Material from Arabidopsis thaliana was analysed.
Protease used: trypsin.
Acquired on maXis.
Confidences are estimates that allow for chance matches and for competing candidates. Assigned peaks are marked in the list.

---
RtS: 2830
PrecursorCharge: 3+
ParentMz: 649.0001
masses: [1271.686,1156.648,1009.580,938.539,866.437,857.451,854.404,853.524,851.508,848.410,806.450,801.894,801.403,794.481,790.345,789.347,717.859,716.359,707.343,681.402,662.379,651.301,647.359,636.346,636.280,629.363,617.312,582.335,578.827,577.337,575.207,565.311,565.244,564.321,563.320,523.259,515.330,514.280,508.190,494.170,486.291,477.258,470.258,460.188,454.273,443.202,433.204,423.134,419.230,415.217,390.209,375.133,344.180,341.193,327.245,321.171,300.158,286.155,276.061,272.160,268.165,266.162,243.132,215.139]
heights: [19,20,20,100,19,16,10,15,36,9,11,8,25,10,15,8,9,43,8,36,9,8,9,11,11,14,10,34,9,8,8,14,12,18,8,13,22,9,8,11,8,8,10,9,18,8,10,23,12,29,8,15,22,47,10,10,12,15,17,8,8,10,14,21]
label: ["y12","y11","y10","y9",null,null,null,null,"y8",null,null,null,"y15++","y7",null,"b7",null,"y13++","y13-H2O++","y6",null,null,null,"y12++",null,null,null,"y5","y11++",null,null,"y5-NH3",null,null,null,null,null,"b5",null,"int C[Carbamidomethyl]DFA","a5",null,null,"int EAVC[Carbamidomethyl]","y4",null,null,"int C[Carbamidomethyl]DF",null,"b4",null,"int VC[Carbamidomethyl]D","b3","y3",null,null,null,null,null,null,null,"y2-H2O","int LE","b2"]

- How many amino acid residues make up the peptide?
  Length: 18 residues.

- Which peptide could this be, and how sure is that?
  TLEAVC[Carbamidomethyl]DFASGLVQIGHK (99%)

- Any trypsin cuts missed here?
  No missed cleavages.

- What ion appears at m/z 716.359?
  Ion y13++ is the peak at m/z 716.359: the last 13 residues (CDFASGLVQIGHK), charge 2+.

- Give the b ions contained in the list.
  b2, b3, b4, b5 and b7.